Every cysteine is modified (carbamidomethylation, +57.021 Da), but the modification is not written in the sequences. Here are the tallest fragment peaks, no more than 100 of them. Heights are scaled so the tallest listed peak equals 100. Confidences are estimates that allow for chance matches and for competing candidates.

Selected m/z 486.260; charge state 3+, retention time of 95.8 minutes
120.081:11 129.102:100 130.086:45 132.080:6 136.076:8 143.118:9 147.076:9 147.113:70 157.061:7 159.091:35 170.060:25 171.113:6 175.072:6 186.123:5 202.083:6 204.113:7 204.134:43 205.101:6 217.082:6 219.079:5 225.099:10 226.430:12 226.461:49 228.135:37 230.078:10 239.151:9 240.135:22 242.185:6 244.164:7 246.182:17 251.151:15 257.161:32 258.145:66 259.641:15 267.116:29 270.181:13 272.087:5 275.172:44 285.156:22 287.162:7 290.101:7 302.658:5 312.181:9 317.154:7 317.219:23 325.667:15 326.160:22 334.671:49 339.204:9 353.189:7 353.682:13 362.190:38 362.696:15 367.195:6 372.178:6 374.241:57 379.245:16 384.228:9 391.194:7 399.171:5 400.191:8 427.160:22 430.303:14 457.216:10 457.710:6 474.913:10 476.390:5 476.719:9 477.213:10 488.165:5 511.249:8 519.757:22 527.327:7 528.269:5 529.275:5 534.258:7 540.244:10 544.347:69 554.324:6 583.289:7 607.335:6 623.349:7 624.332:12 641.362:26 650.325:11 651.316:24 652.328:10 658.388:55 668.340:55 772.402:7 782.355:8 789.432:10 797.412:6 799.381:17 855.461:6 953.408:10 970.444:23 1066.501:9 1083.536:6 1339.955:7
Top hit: KLHSSDMNGLVQK (confidence 0.90)
PTMs: none
Formula: C61H105N19O20S
Monoisotopic mass: 1455.7504 Da
Explained intensity: 63%
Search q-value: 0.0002
From protein: Laminin subunit alpha-4 (LAMA4, Q16363)
Location: 607-619
Taxon: Homo sapiens
Neutral mass: 1455.758 Da
Peaks accounted for: 147.113 = y1, 275.172 = y2, 374.241 = y3, 244.164 = y4++, 544.347 = y5, 658.388 = y6, 789.432 = y7, 242.185 = b2, 379.245 = b3, 668.340 = b6, 334.671 = b6++, 799.381 = b7, 400.191 = b7++, 457.216 = b8++, 970.444 = b9, 1083.536 = b10, 129.102 = y1-H2O, 130.086 = y1-NH3, 257.161 = y2-H2O, 258.145 = y2-NH3, 527.327 = y5-NH3, 641.362 = y6-NH3, 772.402 = y7-NH3, 650.325 = b6-H2O, 651.316 = b6-NH3, 325.667 = b6-H2O++, 326.160 = b6-NH3++, 782.355 = b7-NH3, 391.194 = b7-H2O++, 953.408 = b9-NH3, 476.719 = b9-H2O++, 477.213 = b9-NH3++, 1066.501 = b10-NH3, 583.289 = b11-NH3++, 143.118 = internal-GL-CO, 147.076 = internal-SS-CO, 157.061 = internal-SS-H2O, 171.113 = internal-GL, 175.072 = internal-SS, 225.099 = internal-HS, 228.135 = internal-VQ, 251.151 = internal-LH, 270.181 = internal-GLV, 272.087 = internal-SSD-H2O, 285.156 = internal-NGL, 290.101 = internal-SSD, 427.160 = internal-HSSD

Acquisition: Species sampled: Homo sapiens. The study develops injectable hydrogels from decellularized human placental extracellular matrix, with and without tannic acid crosslinking, for wound healing. Proteomics was used to characterise the protein content of the decellularized placental matrix; the runs form no compared groups. Conditions of this sample: material: decellularized placental extracellular matrix. Digested with trypsin. Spectra from Orbitrap Exploris 480.